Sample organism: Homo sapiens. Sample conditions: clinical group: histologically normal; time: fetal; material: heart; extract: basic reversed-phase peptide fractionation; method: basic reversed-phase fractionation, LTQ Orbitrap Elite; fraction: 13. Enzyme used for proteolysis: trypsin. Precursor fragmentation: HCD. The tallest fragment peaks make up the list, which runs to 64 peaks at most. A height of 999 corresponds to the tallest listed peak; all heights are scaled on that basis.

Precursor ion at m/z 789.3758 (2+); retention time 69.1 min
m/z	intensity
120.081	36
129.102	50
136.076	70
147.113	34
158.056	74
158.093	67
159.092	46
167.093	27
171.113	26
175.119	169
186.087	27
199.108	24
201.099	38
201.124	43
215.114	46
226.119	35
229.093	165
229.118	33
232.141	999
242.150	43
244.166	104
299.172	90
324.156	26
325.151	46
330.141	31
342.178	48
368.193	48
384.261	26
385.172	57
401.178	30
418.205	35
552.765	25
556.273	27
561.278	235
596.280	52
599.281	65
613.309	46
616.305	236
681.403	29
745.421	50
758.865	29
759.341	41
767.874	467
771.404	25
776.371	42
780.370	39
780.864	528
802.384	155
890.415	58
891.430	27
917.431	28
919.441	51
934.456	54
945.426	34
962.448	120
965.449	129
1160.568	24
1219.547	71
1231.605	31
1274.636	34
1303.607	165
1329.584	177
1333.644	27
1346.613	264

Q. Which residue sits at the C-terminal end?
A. It is arginine (R).

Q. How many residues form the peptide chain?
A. The peptide is 14 residues long.

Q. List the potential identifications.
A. [Carbamyl]-GGAIDRYWPTADGR
Assignment confidence: almost certain, 99%
Other possibilities: none

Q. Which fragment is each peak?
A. 136.076 = immonium Y, 158.056 = b2, 158.093 = y1-NH3, 159.092 = immonium W, 171.113 = int(PT-CO), 175.119 = y1, 199.108 = int(PT), 201.099 = a3, 201.124 = int(ID-CO), 215.114 = y2-NH3, 229.093 = b3, 229.118 = int(ID), 232.141 = y2, 242.150 = int(GAI), 330.141 = y3-NH3, 342.178 = b4, 385.172 = int(PTAD), 401.178 = y4-NH3, 418.205 = y4, 552.765 = y9-NH3²⁺, 561.278 = y9²⁺, 596.280 = b6-NH3, 599.281 = y6-NH3, 613.309 = b6, 616.305 = y6, 759.341 = b7-NH3, 776.371 = b7, 780.370 = precursor-H2O²⁺, 780.864 = precursor-NH3²⁺, 802.384 = y7, 934.456 = a8, 945.426 = b8-NH3, 962.448 = b8, 965.449 = y8, 1219.547 = y10-NH3, 1329.584 = b12-NH3, 1346.613 = b12

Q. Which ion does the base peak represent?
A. The peak at m/z 232.141 is the ion y2, which here means the last 2 residues (GR), charge 1+.

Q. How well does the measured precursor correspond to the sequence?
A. Computed m/z 789.3764, giving -0.8 ppm error.

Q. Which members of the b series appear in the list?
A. b2, b3, b4, b6, b7, b8 and b12.

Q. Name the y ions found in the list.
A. y1, y2, y4, y6, y7, y8 and y9.